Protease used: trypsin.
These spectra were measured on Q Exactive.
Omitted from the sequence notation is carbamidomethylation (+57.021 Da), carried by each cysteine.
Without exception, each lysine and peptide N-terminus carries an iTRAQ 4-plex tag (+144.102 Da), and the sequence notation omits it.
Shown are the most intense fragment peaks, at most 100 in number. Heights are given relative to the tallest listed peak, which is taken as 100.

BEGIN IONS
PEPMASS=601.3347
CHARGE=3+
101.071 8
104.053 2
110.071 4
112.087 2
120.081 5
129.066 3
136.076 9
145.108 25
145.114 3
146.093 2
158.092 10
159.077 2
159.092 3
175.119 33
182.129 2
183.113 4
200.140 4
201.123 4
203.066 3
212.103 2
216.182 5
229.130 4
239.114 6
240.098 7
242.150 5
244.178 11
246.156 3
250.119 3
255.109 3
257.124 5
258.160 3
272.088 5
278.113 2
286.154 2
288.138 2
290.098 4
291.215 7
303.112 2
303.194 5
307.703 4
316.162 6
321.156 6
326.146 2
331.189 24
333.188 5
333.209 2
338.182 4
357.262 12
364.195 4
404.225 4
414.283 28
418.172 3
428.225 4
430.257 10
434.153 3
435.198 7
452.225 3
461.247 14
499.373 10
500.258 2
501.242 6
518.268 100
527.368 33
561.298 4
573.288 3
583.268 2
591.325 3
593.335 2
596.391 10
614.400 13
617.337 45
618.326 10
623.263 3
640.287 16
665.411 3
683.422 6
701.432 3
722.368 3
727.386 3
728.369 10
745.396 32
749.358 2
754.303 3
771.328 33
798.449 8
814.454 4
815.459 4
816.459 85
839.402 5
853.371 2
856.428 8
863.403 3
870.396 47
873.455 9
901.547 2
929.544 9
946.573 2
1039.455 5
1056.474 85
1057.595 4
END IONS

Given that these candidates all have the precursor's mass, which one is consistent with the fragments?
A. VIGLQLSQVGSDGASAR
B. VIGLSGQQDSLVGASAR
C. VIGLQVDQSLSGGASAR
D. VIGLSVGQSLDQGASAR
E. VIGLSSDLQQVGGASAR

Option E, VIGLSSDLQQVGGASAR.

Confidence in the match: firm
Marked peaks:
ion	m/z
immonium Q	101.07
immonium R-NH3	112.09
int. GA	129.07
cleaved tag	145.11
y1-NH3	158.09
int. AS	159.08
y1	175.12
int. LS-H2O	183.11
int. LS	201.12
int. SD	203.07
a1	216.18
y2-NH3	229.13
int. LQ	242.15
b1	244.18
y2	246.16
int. QQ	257.12
int. SSD-H2O	272.09
int. SSD	290.10
y3-NH3	316.16
y3	333.19
b2	357.26
y8-H2O++	364.20
y4	404.23
b3	414.28
y9-H2O++	428.23
y5	461.25
a4	499.37
y6-H2O	500.26
y6-NH3	501.24
y6	518.27
b4	527.37
b5-H2O	596.39
b5	614.40
y7	617.34
b6-H2O	683.42
b6	701.43
y8-H2O	727.39
y8-NH3	728.37
y8	745.40
b7-H2O	798.45
b7	816.46
y9-NH3	856.43
y9	873.46
a8	901.55
b8	929.54
b9	1057.60